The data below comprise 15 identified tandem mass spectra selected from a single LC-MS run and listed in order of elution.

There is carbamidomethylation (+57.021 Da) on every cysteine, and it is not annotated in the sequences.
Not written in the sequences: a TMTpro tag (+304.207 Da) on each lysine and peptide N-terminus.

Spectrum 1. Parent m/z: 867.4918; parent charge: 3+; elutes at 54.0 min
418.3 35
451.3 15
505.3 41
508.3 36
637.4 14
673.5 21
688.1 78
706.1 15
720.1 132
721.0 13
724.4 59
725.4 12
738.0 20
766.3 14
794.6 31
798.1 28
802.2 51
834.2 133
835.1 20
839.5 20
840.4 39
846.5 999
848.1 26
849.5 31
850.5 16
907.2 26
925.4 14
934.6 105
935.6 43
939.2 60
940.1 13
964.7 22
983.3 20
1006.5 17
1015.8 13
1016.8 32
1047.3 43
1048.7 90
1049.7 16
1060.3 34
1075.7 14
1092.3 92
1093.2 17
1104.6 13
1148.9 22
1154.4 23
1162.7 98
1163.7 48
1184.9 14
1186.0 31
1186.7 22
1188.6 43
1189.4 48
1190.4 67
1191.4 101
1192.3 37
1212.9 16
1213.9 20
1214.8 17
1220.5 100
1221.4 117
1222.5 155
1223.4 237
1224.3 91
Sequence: LSPAGEM[Oxidation]KPMPLSEGK
Est. probability: 99%
Competing matches: none
Protein's organism: Homo sapiens
Fragment annotation: 834.2 b10^2; 720.1 b8^2; 934.6 y6; 1162.7 y8; 1092.3 y15^2; 1048.7 y14^2; 939.2 b12^2; 724.4 y4; 1163.7 y8+i; 935.6 y6+i; 505.3 b2; 508.3 y2; 418.3 b1; 798.1 y9^2; 964.7 y12^2; 673.5 b4; 725.4 y4+i

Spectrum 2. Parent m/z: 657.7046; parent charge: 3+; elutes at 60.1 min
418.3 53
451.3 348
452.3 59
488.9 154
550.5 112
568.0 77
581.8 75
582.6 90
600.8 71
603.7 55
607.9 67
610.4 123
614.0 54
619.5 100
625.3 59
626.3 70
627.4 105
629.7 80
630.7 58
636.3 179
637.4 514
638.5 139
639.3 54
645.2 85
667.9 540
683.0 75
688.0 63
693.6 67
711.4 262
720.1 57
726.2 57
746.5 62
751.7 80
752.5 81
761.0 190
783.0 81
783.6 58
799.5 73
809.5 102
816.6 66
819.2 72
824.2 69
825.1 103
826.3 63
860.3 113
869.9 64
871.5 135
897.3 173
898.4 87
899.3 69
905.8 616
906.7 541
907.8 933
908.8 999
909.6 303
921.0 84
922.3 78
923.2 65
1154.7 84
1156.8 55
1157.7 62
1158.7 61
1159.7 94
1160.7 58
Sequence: RELICWGDSVK
Est. probability: 99%
Competing matches: none
Protein's organism: Homo sapiens
Fragment annotation: 667.9 b8^2; 637.4 y3; 451.3 y1; 711.4 b9^2; 761.0 b10^2; 488.9 b5^2; 638.5 y3+i; 610.4 b7^2; 550.5 y2; 809.5 y5; 619.5 y3-18; 752.5 y4; 581.8 b6^2; 799.5 b4-17; 816.6 b4; 452.3 y1+i

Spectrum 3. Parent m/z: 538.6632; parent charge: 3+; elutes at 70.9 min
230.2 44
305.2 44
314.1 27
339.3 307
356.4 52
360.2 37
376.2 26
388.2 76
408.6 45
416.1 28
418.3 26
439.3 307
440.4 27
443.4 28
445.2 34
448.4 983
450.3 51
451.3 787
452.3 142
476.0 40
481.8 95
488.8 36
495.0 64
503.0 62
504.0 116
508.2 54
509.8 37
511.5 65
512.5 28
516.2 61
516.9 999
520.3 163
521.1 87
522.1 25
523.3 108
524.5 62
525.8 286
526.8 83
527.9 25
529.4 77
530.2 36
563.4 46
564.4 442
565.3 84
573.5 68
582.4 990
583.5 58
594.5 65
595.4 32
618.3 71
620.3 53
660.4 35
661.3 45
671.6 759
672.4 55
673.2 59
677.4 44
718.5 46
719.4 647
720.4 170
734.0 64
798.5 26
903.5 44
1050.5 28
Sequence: SVEVPSFLK
Est. probability: 99%
Competing matches: none
Protein's organism: Homo sapiens
Fragment annotation: 516.9 b7-18^2; 582.4 b8^2; 448.4 y5^2; 451.3 y1; 719.4 b4; 564.4 y2; 439.3 y5-18^2; 525.8 b7^2; 720.4 b4+i; 565.3 y2+i; 620.3 b3; 903.5 b6; 1050.5 b7

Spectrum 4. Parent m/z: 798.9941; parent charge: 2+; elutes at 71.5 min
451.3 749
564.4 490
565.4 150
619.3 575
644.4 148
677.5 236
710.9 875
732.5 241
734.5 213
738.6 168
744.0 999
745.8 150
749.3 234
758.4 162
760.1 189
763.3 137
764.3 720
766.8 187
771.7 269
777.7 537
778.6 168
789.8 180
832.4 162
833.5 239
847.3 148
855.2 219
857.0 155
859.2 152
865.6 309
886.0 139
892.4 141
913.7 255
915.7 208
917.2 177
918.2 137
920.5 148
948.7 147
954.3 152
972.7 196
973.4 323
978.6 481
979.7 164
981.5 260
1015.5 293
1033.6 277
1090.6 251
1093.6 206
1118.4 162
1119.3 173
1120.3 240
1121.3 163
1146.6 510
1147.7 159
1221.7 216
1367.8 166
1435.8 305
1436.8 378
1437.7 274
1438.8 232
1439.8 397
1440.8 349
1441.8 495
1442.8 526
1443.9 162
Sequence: AQDLTSLLK
Est. probability: 99%
Competing matches: none
Protein's organism: Homo sapiens
Fragment annotation: 451.3 y1; 764.3 y4; 619.3 b3; 1146.6 b8; 564.4 y2; 978.6 y6; 865.6 y5; 1015.5 b7-18; 1033.6 b7; 732.5 b4; 833.5 b5; 677.5 y3; 1221.7 y8; 1093.6 y7; 979.7 y6+i; 1147.7 b8+i; 565.4 y2+i; 920.5 b6

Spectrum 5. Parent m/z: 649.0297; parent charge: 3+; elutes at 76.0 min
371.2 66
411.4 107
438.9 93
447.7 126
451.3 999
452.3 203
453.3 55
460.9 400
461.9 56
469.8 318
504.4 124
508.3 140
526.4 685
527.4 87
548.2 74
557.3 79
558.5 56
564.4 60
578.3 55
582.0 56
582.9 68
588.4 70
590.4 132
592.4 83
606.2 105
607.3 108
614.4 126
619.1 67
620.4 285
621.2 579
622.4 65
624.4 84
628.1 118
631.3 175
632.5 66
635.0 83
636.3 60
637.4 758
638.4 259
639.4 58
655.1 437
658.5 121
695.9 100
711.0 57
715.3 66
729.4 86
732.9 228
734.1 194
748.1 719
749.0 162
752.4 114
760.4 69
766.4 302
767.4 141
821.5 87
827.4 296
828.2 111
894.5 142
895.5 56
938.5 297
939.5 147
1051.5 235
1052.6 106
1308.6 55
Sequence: TSMQSVLQEWK
Est. probability: 99%
Competing matches: none
Protein's organism: Homo sapiens
Fragment annotation: 451.3 y1; 637.4 y2; 748.1 b10^2; 526.4 b7^2; 655.1 b9^2; 460.9 b6-18^2; 469.8 b6^2; 766.4 y3; 938.5 b6; 620.4 y2-17; 638.4 y2+i; 1051.5 b7; 452.3 y1+i; 939.5 b6+i; 894.5 y4; 767.4 y3+i; 590.4 b8^2; 447.7 y4^2; 504.4 y5^2; 752.4 b4; 411.4 b5-18^2; 1052.6 b7+i; 606.2 b3-18; 624.4 b3; 588.4 y7-18^2; 895.5 y4+i; 1308.6 b9

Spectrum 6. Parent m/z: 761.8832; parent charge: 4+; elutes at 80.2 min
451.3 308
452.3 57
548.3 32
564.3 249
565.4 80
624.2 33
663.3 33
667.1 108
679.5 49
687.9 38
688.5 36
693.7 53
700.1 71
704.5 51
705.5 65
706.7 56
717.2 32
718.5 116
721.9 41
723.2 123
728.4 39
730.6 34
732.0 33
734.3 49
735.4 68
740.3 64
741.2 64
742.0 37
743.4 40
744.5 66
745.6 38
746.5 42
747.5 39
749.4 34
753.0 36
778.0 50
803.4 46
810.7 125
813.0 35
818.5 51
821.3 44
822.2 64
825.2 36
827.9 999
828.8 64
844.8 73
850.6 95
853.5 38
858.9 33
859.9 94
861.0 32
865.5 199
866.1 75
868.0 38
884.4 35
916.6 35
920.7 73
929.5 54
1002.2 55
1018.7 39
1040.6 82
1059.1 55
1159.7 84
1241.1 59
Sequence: FTPPLEDSCFHYGFNSNYLK
Est. probability: 99%
Competing matches: none
Protein's organism: Homo sapiens
Fragment annotation: 451.3 y1; 564.3 y2; 865.5 y19^3; 723.2 y15-18^3; 1159.7 b17^2; 565.4 y2+i; 1241.1 b18^2; 1059.1 b15^2; 818.5 b11^2

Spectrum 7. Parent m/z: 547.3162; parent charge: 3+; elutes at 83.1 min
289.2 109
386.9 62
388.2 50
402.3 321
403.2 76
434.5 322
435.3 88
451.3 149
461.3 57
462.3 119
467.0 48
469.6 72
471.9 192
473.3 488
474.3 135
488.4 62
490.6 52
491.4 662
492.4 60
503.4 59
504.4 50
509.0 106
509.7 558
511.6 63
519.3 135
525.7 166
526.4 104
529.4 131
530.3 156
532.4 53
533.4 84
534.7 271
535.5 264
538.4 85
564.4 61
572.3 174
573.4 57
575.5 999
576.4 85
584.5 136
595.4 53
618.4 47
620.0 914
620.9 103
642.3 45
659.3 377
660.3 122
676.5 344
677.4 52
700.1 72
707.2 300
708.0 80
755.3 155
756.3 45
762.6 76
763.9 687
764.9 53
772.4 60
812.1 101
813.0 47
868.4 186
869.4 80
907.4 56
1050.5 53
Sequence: YATDLLSVALNR
Est. probability: 99%
Competing matches: none
Protein's organism: Homo sapiens
Fragment annotation: 575.5 b8-18^2; 620.0 b9^2; 491.4 b6^2; 473.3 y4; 659.3 y6; 676.5 b10^2; 402.3 y3; 534.7 b7^2; 868.4 b5; 572.3 y5; 755.3 b4; 584.5 b8^2; 474.3 y4+i; 660.3 y6+i; 289.2 y2; 869.4 b5+i; 403.2 y3+i; 386.9 y7^2; 772.4 y7; 573.4 y5+i; 756.3 b4+i; 642.3 y6-17

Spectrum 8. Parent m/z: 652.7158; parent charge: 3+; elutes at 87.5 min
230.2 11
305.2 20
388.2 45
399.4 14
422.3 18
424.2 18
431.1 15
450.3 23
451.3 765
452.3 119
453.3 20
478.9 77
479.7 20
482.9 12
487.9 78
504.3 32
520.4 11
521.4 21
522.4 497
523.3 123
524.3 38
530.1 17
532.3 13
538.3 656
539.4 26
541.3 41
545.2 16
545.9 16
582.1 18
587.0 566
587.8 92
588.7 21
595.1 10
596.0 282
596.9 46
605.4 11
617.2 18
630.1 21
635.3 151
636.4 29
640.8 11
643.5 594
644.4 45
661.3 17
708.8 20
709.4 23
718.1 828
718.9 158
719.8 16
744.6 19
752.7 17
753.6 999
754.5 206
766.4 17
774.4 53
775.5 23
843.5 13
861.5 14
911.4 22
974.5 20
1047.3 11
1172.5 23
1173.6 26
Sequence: NLEISIDTLMAK
Est. probability: 99%
Competing matches: none
Protein's organism: Homo sapiens
Fragment annotation: 753.6 b11^2; 718.1 b10^2; 451.3 y1; 643.5 b9-18^2 or b3-18; 587.0 b8-18^2; 522.4 y2; 596.0 b8^2; 635.3 y3-18; 523.3 y2+i; 452.3 y1+i; 487.9 b6^2; 478.9 b6-18^2; 774.4 b4; 1173.6 b8-17; 775.5 b4+i

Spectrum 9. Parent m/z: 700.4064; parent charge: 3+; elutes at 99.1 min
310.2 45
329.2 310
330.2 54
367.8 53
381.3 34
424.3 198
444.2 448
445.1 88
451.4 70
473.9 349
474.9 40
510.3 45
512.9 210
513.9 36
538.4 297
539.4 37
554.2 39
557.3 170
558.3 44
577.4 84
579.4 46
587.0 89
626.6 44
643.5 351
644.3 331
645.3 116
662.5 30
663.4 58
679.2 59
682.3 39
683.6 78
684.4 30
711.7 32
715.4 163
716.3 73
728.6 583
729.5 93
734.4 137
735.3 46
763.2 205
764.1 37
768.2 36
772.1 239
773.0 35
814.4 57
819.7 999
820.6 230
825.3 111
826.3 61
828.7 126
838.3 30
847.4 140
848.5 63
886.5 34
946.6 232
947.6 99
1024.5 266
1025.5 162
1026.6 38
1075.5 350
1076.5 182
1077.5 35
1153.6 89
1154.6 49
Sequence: SGTLALVEPLVASLDPGR
Est. probability: 99%
Competing matches: none
Protein's organism: Homo sapiens
Fragment annotation: 819.7 b14-18^2; 728.6 b12^2; 444.2 y4; 643.5 b10^2; 1075.5 b8; 473.9 b7^2; 644.3 y6; 329.2 y3; 538.4 b8^2; 1024.5 y10; 772.1 b13^2; 946.6 b7; 512.9 y10^2; 763.2 b13-18^2; 424.3 b6^2; 1076.5 b8+i; 557.3 y5; 715.4 y7; 1025.5 y10+i; 847.4 b6; 734.4 b5; 828.7 b14^2; 645.3 y6+i; 947.6 b7+i; 587.0 b9^2; 1153.6 y11; 445.1 y4+i; 577.4 y11^2; 683.6 y13^2; 848.5 b6+i; 663.4 b4; 814.4 y8; 1154.6 y11+i; 735.3 b5+i; 558.3 y5+i

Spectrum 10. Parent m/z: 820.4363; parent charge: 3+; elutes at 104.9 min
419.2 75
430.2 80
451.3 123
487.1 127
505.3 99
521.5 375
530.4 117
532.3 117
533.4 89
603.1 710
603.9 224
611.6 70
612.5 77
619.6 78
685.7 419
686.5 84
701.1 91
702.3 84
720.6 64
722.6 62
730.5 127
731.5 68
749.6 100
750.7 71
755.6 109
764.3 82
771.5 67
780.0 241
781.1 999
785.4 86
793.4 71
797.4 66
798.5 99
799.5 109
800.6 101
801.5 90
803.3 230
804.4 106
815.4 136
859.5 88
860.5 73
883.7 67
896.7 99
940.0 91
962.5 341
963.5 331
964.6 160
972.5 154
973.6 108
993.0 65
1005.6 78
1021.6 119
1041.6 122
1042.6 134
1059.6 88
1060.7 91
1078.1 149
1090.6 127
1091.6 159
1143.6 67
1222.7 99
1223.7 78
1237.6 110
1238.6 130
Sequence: LSPQEISYFQFPGELLMR
Est. probability: 99%
Competing matches: none
Protein's organism: Homo sapiens
Fragment annotation: 685.7 b9^2; 962.5 y8; 972.5 b6; 815.4 y7; 1042.6 b7-17; 1090.6 y9; 730.5 b4; 1041.6 b7-18; 1021.6 y17^2; 532.3 y4; 1237.6 y10; 973.6 b6+i; 749.6 b10^2; 505.3 b2; 1222.7 b8; 701.1 y11^2; 859.5 b5; 1059.6 b7; 619.6 y10^2; 1223.7 b8+i; 419.2 y3; 731.5 b4+i; 797.4 y7-18

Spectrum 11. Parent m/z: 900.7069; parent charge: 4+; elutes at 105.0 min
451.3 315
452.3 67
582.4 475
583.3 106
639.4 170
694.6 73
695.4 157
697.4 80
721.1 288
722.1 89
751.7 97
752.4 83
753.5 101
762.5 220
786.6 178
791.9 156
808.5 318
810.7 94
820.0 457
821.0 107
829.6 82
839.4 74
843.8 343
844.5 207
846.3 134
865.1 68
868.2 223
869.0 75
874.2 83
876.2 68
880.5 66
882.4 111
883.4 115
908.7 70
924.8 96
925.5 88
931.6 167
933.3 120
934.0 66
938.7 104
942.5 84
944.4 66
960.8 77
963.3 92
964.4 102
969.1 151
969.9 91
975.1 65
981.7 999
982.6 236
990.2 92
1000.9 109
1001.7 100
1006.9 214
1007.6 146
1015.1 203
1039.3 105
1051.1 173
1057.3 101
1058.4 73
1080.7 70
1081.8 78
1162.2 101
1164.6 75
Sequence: LLVGAADGYLYMYNLDPQEGGECALMK
Est. probability: 99%
Competing matches: none
Protein's organism: Homo sapiens
Fragment annotation: 981.7 b15^2; 582.4 y2; 820.0 y12^2; 451.3 y1; 868.2 b13^2; 762.5 y11^2; 1015.1 y15^2; 695.4 y3; 583.3 y2+i; 1039.3 b16^2; 1162.2 y17^2; 829.6 b6; 1164.6 b9; 1080.7 y16^2; 452.3 y1+i; 944.4 b7

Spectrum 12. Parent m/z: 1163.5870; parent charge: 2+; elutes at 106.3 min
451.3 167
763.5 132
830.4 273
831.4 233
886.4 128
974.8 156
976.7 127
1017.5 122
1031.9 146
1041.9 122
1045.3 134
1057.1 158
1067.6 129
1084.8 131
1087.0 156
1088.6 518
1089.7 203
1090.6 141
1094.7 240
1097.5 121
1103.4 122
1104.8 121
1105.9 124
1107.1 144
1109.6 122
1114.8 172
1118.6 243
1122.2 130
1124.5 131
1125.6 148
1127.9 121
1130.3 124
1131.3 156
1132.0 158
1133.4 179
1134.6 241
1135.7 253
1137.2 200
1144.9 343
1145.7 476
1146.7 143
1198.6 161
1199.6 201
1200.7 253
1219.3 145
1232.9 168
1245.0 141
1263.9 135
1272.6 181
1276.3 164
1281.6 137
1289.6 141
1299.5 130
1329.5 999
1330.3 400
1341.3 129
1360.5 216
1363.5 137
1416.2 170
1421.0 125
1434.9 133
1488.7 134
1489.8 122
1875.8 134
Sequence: FFWEMDEAESWIK
Est. probability: 90%
Competing matches: none
Protein's organism: Homo sapiens
Fragment annotation: 1360.5 b8; 451.3 y1; 1289.6 b7; 1281.6 y8; 1875.8 b12; 1045.3 b5; 886.4 a4; 1017.5 a5

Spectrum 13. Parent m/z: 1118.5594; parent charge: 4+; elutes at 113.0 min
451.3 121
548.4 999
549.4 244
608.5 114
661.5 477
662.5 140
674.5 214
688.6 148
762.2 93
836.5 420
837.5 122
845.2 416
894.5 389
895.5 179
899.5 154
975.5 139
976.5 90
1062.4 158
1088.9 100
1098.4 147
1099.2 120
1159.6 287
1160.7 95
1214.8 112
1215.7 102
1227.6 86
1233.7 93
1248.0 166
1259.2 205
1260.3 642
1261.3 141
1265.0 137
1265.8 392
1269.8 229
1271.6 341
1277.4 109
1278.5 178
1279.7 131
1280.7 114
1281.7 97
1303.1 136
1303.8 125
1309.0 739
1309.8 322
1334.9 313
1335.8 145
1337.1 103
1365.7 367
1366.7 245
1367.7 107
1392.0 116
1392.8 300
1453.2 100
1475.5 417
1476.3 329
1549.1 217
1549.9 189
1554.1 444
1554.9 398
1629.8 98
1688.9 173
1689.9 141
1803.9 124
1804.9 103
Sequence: QAFDQPADTSPLLDPNSWSDTMNIFCPQDTIIPK
Est. probability: 90%
Competing matches: none
Protein's organism: Homo sapiens
Fragment annotation: 548.4 y2; 661.5 y3; 1554.1 y24^2; 1475.5 b24^2; 845.2 b13^2; 894.5 b5; 1365.7 b10; 1334.9 y20^2; 1159.6 b8-18; 1366.7 b10+i; 549.4 y2+i; 1549.1 b25^2; 895.5 b5+i; 1278.5 b9; 1688.9 b13; 688.6 y9^2; 1689.9 b13+i; 662.5 y3+i; 1803.9 b14; 451.3 y1; 1392.0 y21^2; 608.5 y8^2; 1804.9 b14+i; 1160.7 b8-18+i; 762.2 y10^2

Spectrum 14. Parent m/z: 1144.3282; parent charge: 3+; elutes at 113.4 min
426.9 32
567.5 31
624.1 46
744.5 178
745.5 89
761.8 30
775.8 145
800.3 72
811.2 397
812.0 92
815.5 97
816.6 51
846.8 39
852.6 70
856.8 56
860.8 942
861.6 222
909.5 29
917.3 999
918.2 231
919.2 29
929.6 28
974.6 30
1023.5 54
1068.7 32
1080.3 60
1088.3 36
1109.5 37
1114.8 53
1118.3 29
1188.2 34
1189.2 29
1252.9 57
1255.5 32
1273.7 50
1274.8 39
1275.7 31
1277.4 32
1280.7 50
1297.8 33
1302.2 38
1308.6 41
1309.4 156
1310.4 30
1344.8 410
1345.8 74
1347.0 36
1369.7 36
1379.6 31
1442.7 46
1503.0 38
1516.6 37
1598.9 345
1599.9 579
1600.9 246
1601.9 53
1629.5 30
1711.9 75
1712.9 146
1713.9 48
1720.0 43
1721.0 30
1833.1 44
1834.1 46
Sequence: KDPALLSSEAVLPDLTDELAPVFLLR
Est. probability: 90%
Competing matches: none
Protein's organism: Homo sapiens
Fragment annotation: 917.3 b12^2; 860.8 b11^2; 811.2 b10^2; 1598.9 y14; 744.5 y6; 775.8 b9^2; 815.5 y7; 745.5 y6+i; 1711.9 y15; 852.6 b2; 856.8 y15^2; 816.6 y7+i; 1273.7 y11; 1834.1 b12+i; 624.1 b6^2; 1833.1 b12; 1720.0 b11; 1274.8 y11+i; 426.9 b2^2; 567.5 b5^2; 1721.0 b11+i

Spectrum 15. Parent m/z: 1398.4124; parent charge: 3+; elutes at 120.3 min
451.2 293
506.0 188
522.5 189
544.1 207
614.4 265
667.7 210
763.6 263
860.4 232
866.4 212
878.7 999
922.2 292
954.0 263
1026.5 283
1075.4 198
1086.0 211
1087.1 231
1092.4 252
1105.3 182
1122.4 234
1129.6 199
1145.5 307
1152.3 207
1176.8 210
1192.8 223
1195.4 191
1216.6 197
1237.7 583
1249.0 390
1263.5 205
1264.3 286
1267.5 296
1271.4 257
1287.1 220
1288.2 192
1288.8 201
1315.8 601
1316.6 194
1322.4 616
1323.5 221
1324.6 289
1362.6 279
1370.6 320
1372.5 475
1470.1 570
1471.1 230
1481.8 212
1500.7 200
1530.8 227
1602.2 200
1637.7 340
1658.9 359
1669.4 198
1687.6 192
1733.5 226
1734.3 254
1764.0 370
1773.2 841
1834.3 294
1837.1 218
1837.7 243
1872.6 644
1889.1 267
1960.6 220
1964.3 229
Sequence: YFVSSGSIAVNADSSVQLLAEEAVTLDMLDLGAAK
Est. probability: 90%
Competing matches: none
Protein's organism: Homo sapiens
Fragment annotation: 878.7 y6; 1322.4 b23^2; 1315.8 b10; 1237.7 y9; 1470.1 b26-18^2; 1145.5 b8; 451.2 y1; 1889.1 b16; 763.6 y5; 1122.4 b19^2; 1287.1 b22^2; 1500.7 b12; 1602.2 b28^2; 1216.6 b9; 1316.6 b10+i; 522.5 y2

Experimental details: This one is from Homo sapiens. Peptides were generated by digestion with trypsin. The instrument was Orbitrap Eclipse, and the fragmentation method was CID. Expect fragment mass errors of up to 0.5 m/z.